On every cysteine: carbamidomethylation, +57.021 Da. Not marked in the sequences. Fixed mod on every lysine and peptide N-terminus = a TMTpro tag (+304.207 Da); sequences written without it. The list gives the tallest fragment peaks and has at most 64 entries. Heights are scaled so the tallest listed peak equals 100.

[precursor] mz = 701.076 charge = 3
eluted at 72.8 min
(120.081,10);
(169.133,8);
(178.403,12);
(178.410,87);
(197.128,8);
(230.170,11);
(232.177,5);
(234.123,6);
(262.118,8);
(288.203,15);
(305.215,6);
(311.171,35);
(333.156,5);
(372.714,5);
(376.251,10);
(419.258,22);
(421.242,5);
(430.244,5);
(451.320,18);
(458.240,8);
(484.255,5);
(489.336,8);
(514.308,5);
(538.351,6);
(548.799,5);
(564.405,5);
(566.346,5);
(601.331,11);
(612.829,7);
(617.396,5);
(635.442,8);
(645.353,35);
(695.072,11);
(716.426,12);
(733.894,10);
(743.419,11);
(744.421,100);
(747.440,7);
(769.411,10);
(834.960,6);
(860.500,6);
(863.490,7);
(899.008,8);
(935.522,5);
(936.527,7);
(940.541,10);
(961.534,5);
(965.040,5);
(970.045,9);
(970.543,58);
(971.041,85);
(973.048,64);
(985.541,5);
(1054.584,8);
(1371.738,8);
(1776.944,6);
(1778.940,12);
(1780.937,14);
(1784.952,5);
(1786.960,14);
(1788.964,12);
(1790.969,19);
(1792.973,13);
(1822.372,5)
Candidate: AIQLSGAEQLEALK and a sodium ion in place of a proton (+21.982 Da), position not fixed by the fragments
How sure: 40%
Lower-ranked matches: none
Marked peaks: 451.320 = y1, 695.072 = prec-H2O³⁺, 376.251 = b1, 1371.738 = y10, 635.442 = y3, 489.336 = b2, 863.490 = y13²⁺, 305.215 = intact tag, 617.396 = b3, 564.405 = y2

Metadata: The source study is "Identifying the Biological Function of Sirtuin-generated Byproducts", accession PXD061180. Organism: Homo sapiens. Experimental condition: strain: HCT116; material: cell lysate; extract: soluble fraction after 48-58 °C heat gradient; multiplexed treatments: water control, O-acetyl-ADP-ribose, ADP-ribose, nicotinamide, NAD, AMP (1 mM each). Protein digestion was performed with trypsin. Spectra from Orbitrap Fusion Lumos, fragmentation method HCD.